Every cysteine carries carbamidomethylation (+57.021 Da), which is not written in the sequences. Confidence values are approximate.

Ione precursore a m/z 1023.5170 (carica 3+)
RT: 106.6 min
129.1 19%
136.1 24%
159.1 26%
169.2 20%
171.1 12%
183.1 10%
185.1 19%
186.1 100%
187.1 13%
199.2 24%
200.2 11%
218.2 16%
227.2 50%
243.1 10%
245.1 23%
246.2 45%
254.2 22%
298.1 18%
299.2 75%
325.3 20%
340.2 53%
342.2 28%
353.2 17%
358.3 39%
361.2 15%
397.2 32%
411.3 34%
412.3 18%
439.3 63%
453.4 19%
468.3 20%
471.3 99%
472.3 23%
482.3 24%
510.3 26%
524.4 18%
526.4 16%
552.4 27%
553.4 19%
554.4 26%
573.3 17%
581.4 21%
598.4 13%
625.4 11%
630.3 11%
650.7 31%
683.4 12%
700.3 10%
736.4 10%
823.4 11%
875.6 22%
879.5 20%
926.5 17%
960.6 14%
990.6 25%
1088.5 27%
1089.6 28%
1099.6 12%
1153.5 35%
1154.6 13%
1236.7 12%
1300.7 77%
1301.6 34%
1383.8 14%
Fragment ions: 246.2 y2 | 361.2 y3 | 573.3 y5 | 736.4 y6 | 823.4 y7 | 960.6 y8 | 1088.5 y10 | 1300.7 y12 | 700.3 y13++ | 186.1 b2 | 299.2 b3 | 926.5 y17-H2O++ | 169.2 b2-NH3 | 136.1 Y immonium | 1301.6 y12 isotope
Candidate: GQILYDAPELVIPFLVPDGAHSYPDDAR (0.90)
Chemical formula: C141H210N34O43 | Precursor error: +0.0 ppm | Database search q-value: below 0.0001 | Protein match: Bifunctional F420 biosynthesis protein FbiB (fbiB, A0QTG1) | Observed mass: 3067.529 Da | Order not fixed by the main ion series: G1-Q2, L4-L15, P17-D18, G19-A20, P24-D25, A27-R28

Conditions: The sample under study is from Mycolicibacterium smegmatis. Conditions of this sample: material: whole cells; medium: Middlebrook 7H9; time: mid-exponential phase (OD600 0.8); genotype: wild type. Proteins were subjected to digestion with trypsin. These spectra were measured on Orbitrap Fusion. MS2 resolution: low (0.5 m/z tolerance).